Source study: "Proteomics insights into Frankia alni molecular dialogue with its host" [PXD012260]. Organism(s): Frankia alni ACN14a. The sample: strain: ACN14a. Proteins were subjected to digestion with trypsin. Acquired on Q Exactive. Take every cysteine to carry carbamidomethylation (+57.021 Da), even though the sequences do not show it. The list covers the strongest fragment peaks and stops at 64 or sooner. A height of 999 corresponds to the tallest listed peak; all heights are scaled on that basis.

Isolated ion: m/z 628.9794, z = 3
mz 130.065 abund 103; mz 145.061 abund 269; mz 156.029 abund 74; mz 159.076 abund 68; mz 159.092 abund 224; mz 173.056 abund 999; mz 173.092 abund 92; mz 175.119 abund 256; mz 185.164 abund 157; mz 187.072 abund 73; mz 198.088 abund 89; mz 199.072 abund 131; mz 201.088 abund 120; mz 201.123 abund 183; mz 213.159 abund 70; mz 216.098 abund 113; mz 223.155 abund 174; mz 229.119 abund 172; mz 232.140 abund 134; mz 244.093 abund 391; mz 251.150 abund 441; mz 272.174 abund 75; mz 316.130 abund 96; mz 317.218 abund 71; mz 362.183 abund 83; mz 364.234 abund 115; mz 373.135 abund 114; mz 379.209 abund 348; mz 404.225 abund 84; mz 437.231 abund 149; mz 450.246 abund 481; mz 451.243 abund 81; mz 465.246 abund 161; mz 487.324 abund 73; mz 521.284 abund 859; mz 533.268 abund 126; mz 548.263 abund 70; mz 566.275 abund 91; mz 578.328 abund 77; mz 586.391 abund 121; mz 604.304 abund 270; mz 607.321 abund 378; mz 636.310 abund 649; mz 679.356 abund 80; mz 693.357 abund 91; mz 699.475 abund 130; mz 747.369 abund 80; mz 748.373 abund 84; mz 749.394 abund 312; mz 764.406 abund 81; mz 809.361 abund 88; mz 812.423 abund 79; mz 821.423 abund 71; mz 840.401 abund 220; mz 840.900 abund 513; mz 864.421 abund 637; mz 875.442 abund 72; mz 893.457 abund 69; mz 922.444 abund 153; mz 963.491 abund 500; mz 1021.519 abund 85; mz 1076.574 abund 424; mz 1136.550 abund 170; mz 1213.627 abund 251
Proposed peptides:
1. DGAEWIHLVDLDAAFGR: 99%
Mods: none; Elemental formula: C85H125N23O26; Precursor mass error: -0.1 ppm; Share of listed intensity explained: 77%; Backbone bonds with an ion: 14 of 16; Measured neutral mass: 1883.916 Da; Stretches of unproven order: D1-G2, W5-I6
Annotation: 145.061 (a2), 159.076 (int DA-CO), 159.092 (W immonium), 173.056 (b2), 173.092 (int AE-CO), 175.119 (y1), 185.164 (int LV-CO), 187.072 (int DA), 201.088 (int AE), 201.123 (int DL-CO), 213.159 (int LV), 216.098 (a3), 223.155 (int IH-CO), 229.119 (int DL), 232.140 (y2), 244.093 (b3), 251.150 (int IH), 316.130 (int EW), 362.183 (y3-NH3), 364.234 (int IHL), 373.135 (b4), 379.209 (y3), 437.231 (int WIH), 450.246 (y4), 465.246 (int HLVD), 521.284 (y5), 566.275 (int EWIH), 607.321 (y11++), 636.310 (y6), 749.394 (y7), 809.361 (b7), 812.423 (y14-H2O++), 821.423 (y14++), 864.421 (y8), 922.444 (b8), 963.491 (y9), 1021.519 (b9), 1076.574 (y10), 1213.627 (y11)
Probable second peptide in the scan: LTQMLLTTGGGLLVAVVAK (3+), giving 317.218 (y3), 487.324 (y5), 586.391 (y6), 699.475 (y7)